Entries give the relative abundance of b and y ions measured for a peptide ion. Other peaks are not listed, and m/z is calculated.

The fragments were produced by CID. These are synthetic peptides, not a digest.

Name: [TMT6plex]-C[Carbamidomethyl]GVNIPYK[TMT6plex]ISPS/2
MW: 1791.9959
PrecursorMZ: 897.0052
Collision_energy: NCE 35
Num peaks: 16
390.201 6 b1
447.222 6 b2
546.291 9 b3
660.334 23 b4
695.899 51 b8++
752.442 63 b9++
760.477 3 y5
773.418 37 b5
795.958 100 b10++
844.484 14 b11++
870.471 9 b6
1020.593 43 y7
1033.534 3 b7
1133.677 3 y8
1247.720 9 y9
1403.810 6 y11

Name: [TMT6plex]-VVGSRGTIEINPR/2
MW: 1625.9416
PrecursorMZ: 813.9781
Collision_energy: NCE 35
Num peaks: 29
272.172 13 y2
329.239 21 b1
386.215 4 y3
428.307 19 b2
485.328 6 b3
499.299 87 y4
500.311 19 b8++
528.301 4 y9++
564.832 23 b9++
572.361 6 b4
600.328 4 y11++
621.374 11 b10++
628.341 9 y5
649.862 6 y12++
678.396 49 b11++
726.922 26 b12++
728.462 26 b5
741.425 21 y6
785.483 17 b6
842.473 6 y7
886.531 2 b7
899.495 30 y8
999.615 6 b8
1128.657 100 b9
1142.628 13 y10
1199.649 2 y11
1241.741 13 b10
1355.784 36 b11
1452.837 13 b12

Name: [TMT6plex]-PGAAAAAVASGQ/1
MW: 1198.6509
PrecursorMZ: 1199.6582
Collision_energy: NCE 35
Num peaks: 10
384.244 4 b2
455.282 16 b3
526.319 26 b4
597.356 40 b5
668.393 64 b6
739.430 98 b7
838.498 100 b8
909.536 71 b9
996.568 40 b10
1053.589 12 b11

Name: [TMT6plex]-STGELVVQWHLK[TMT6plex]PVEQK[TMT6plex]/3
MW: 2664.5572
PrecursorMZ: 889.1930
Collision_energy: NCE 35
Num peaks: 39
317.202 2 b1
376.276 6 y1
418.250 2 b2
475.271 2 b3
504.334 12 y2
593.882 14 y6++
604.314 14 b4
633.377 9 y3
650.424 15 y7++
683.869 11 b10++
717.398 17 b5
718.953 22 y8++
732.445 3 y4
740.411 8 b11++
811.993 15 y9++
816.466 25 b6
829.498 100 y5
876.022 14 y10++
915.535 17 b7
919.040 66 b12++
925.556 13 y11++
967.567 2 b13++
975.090 10 y12++
1017.101 8 b14++
1031.632 14 y13++
1043.593 26 b8
1081.622 18 b15++
1096.154 3 y14++
1124.665 8 y15++
1145.652 9 b16++
1175.188 10 y16++
1186.756 25 y6
1229.673 14 b9
1299.840 15 y7
1366.732 8 b10
1436.899 7 y8
1479.816 6 b11
1622.978 2 y9
1837.074 2 b12

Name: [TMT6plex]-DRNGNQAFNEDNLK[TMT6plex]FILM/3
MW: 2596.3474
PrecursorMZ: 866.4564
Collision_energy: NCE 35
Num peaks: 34
345.197 15 b1
376.226 2 y3
393.706 5 b5++
457.736 17 b6++
493.254 12 b7++
501.298 2 b2
566.788 15 b8++
615.341 5 b3
623.810 39 b9++
672.363 5 b4
688.331 20 b10++
733.400 10 y10++
745.845 100 b11++
786.406 5 b5
802.866 32 b12++
806.934 20 y11++
842.453 7 y12++
880.553 15 y5
914.464 5 b6
963.503 5 y14++
985.501 10 b7
993.637 7 y6
1038.037 20 b14++
1107.680 29 y7
1111.571 12 b15++
1127.086 15 y17++
1132.570 7 b8
1168.113 24 b16++
1222.707 15 y8
1224.655 12 b17++
1246.613 2 b9
1351.749 2 y9
1465.792 5 y10
1490.682 2 b11

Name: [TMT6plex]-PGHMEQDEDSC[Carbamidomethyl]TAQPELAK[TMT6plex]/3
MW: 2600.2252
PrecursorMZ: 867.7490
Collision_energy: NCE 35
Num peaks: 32
376.276 4 y1
393.750 3 y5++
447.313 5 y2
457.779 1 y6++
512.740 1 b7++
521.303 1 b3
560.397 4 y3
577.261 1 b8++
634.774 4 b9++
678.290 3 b10++
689.440 3 y4
758.306 5 b11++
781.386 2 b5
786.492 80 y5
808.830 9 b12++
844.348 15 b13++
846.901 6 y13++
908.377 100 b14++
909.445 15 b6
910.930 1 y14++
914.551 7 y6
956.904 2 b15++
985.588 4 y7
1021.425 4 b16++
1024.472 2 b7
1077.967 6 b17++
1086.636 2 y8
1113.486 8 b18++
1153.515 2 b8
1268.542 4 b9
1355.573 2 b10
1687.689 1 b13